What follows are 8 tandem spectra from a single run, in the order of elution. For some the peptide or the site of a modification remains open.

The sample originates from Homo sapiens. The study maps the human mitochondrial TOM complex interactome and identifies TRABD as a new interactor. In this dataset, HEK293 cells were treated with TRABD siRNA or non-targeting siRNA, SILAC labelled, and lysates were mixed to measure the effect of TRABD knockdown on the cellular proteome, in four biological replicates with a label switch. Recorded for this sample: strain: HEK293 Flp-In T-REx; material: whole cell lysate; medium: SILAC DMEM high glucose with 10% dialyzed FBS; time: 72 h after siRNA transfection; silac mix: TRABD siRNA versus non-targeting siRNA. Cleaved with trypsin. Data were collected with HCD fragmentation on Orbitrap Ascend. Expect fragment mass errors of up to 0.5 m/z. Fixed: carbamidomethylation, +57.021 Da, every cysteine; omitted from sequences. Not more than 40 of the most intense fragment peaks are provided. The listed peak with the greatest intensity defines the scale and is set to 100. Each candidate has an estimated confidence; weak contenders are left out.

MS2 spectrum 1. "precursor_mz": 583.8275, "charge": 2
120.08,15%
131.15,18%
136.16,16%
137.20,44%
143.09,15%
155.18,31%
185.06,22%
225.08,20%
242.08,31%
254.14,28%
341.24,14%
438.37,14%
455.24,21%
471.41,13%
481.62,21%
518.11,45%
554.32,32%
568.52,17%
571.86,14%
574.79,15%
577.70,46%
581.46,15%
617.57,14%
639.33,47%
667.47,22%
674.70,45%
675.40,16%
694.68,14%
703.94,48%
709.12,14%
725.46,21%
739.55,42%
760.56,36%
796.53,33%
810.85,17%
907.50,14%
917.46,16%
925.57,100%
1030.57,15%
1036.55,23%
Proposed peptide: LQEEIVNSVK[Label:13C(6)15N(2)], 99%
Error: -2.5 ppm
Share of listed intensity explained: 42%
Cleavages seen: 8 of 9
Order not fixed by the main ion series: L1-Q2
Annotated peaks:
| m/z | ion |
|---|---|
| 925.57 | y8 |
| 137.20 | y1-H2O |
| 796.53 | y7 |
| 554.32 | y5 |
| 242.08 | b2 |
| 155.18 | y1 |
| 254.14 | y2 |
| 1036.55 | y9-NH3 |
| 667.47 | y6 |
| 455.24 | y4 |
| 225.08 | b2-NH3 |
| 574.79 | prec-H2O 2+ |
| 438.37 | y4-NH3 |
| 907.50 | y8-H2O |
| 341.24 | y3 |

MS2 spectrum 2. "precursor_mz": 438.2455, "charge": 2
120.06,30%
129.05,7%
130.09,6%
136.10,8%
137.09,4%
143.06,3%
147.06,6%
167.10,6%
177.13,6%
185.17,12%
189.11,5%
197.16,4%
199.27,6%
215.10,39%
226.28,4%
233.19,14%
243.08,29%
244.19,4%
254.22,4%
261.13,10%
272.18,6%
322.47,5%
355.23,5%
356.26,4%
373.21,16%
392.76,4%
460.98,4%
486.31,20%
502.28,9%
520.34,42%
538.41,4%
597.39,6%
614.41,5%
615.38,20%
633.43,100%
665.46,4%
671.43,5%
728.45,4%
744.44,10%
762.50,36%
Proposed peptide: LELFTSR[Label:13C(6)15N(4)], 99%
Error: -2.7 ppm
Share of listed intensity explained: 77%
Cleavages seen: 6 of 6
Order not fixed by the main ion series: none
Annotated peaks:
| m/z | ion |
|---|---|
| 633.43 | y5 |
| 520.34 | y4 |
| 215.10 | a2 |
| 762.50 | y6 |
| 120.06 | imm F |
| 243.08 | b2 |
| 615.38 | y5-H2O |
| 486.31 | b4-NH3 |
| 373.21 | y3 |
| 185.17 | y1 |
| 744.44 | y6-H2O |
| 261.13 | y4 2+ |
| 502.28 | y4-H2O |
| 272.18 | y2 |
| 167.10 | y1-H2O |
| 355.23 | y3-H2O |
| 254.22 | y2-H2O |

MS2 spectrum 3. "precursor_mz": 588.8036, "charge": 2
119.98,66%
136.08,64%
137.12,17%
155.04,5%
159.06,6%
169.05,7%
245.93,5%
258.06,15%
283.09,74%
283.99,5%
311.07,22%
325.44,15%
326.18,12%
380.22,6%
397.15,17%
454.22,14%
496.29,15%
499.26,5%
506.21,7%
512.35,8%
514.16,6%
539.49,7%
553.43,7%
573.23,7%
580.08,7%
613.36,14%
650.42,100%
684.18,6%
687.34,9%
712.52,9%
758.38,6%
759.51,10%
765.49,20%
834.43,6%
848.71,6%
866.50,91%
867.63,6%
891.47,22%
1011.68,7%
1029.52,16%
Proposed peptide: FYTDPVEAVK[Label:13C(6)15N(2)], 99%
Error: -2.3 ppm
Share of listed intensity explained: 62%
Cleavages seen: 8 of 9
Order not fixed by the main ion series: A8-V9
Annotated peaks:
| m/z | ion |
|---|---|
| 650.42 | y6 |
| 866.50 | y8 |
| 283.09 | a2 |
| 136.08 | imm Y |
| 311.07 | b2 |
| 765.49 | y7 |
| 1029.52 | y9 |
| 325.44 | y3 |
| 454.22 | y4 |
| 326.18 | y6 2+ |
| 1011.68 | y9-H2O |
| 553.43 | y5 |
| 867.63 | y8 isotope |
| 834.43 | b7-H2O |
| 499.26 | a4 |
| 155.04 | y1 |

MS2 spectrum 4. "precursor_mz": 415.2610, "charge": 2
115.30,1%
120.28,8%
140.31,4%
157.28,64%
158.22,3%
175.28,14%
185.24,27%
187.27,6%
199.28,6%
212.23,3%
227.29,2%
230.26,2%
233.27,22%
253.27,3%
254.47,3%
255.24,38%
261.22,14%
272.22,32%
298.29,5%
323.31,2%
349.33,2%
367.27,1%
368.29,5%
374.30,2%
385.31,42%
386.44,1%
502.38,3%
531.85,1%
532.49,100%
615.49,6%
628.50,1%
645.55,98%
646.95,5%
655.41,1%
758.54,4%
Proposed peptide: LAISFLR[Label:13C(6)15N(4)], 95%
Error: -2.7 ppm
Share of listed intensity explained: 65%
Cleavages seen: 3 of 6
Order not fixed by the main ion series: L1-A2, F5-R7
Annotated peaks:
| m/z | ion |
|---|---|
| 532.49 | y4 |
| 645.55 | y5 |
| 157.28 | a2 |
| 385.31 | b4 |
| 185.24 | y1 or b2 |
| 120.28 | imm F |
| 368.29 | b4-NH3 |
| 386.44 | b4 isotope |

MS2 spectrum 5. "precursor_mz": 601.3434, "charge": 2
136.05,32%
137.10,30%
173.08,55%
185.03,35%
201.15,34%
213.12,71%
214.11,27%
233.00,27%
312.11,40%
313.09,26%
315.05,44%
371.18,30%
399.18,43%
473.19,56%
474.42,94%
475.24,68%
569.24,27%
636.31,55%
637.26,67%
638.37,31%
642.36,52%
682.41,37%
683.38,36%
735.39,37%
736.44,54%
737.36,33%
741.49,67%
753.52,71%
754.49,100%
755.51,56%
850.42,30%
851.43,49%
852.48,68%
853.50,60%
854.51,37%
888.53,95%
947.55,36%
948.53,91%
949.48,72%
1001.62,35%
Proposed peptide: SLLFVNTLER[Label:13C(6)15N(4)], 99%
Error: -1.6 ppm
Share of listed intensity explained: 20%
Cleavages seen: 5 of 9
Order not fixed by the main ion series: S1-L2, N6-E9
Annotated peaks:
| m/z | ion |
|---|---|
| 888.53 | y7 |
| 741.49 | y6 |
| 173.08 | a2 |
| 642.36 | y5 |
| 185.03 | y1 |
| 1001.62 | y8 |
| 201.15 | b2 |
| 371.18 | y6 2+ |

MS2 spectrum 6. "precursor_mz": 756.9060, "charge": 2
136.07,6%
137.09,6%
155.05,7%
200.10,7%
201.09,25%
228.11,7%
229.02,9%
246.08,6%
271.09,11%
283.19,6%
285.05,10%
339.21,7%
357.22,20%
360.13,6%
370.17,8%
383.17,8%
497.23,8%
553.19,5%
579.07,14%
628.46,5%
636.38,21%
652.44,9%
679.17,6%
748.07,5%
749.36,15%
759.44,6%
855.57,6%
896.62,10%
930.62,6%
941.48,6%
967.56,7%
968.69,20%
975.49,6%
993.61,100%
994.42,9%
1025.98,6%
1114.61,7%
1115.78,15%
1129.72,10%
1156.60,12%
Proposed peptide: DIQYPFLGPVPTR[Label:13C(6)15N(4)], 99%
Error: -2.5 ppm
Share of listed intensity explained: 59%
Cleavages seen: 7 of 12
Order not fixed by the main ion series: D1-I2, G8-V10, P11-R13
Annotated peaks:
| m/z | ion |
|---|---|
| 993.61 | y9 |
| 201.09 | a2 |
| 636.38 | y6 |
| 357.22 | b3 |
| 749.36 | y7 |
| 579.07 | y10 2+ or y5 |
| 1156.60 | y10 |
| 896.62 | y8 |
| 229.02 | b2 |
| 994.42 | y9 isotope |
| 497.23 | y9 2+ |
| 383.17 | y3 |
| 339.21 | b3-H2O |
| 136.07 | imm Y |
| 975.49 | y9-H2O |
| 748.07 | prec-H2O 2+ |

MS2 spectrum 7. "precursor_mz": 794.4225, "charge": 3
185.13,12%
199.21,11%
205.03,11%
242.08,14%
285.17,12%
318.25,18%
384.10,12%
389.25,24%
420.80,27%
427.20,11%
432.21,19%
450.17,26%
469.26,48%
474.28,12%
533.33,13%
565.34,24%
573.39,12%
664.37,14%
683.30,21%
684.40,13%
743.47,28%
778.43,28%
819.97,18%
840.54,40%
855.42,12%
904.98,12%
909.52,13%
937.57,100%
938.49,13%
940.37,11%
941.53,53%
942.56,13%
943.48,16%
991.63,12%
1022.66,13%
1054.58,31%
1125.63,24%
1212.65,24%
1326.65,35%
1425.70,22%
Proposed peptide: FGLALAVAGGVVNSALYNVDAGHR[Label:13C(6)15N(4)], 99%
Error: -2.9 ppm
Share of listed intensity explained: 54%
Cleavages seen: 18 of 23
Order not fixed by the main ion series: F1-G2, G9-V11, A21-H23
Annotated peaks:
| m/z | ion |
|---|---|
| 941.53 | y8 |
| 1326.65 | y12 |
| 1054.58 | y9 |
| 743.47 | b8 |
| 778.43 | y7 |
| 450.17 | y4 |
| 565.34 | y5 |
| 1212.65 | y11 |
| 389.25 | b4 |
| 1125.63 | y10 |
| 1425.70 | y13 |
| 432.21 | y4-H2O |
| 819.97 | y16 2+ |
| 318.25 | b3 |
| 664.37 | y6 |
| 942.56 | y8 isotope |
| 185.13 | y1 |
| 904.98 | y18 2+ |
| 573.39 | b6 |
| 855.42 | y17 2+ |
| 205.03 | b2 |
| 940.37 | y19 2+ |

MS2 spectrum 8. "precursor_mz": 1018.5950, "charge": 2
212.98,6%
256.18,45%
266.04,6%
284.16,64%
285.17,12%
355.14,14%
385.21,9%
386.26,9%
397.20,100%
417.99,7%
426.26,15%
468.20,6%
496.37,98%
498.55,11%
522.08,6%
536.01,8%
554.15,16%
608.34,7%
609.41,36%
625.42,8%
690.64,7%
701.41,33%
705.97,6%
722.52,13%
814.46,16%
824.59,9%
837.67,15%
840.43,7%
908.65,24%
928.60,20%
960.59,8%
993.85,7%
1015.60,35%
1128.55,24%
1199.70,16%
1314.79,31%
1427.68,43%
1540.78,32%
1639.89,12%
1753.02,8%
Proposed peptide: RVVLVNNILQNAQERLR via the M+1 peak, 70%
Annotated peaks:
| m/z | ion |
|---|---|
| 256.18 | b2 |
| 701.41 | y5 |
| 908.65 | b8 |
| 426.26 | y3-H2O |
| 355.14 | b3 |
| 993.85 | a9 |
| 468.20 | b4 |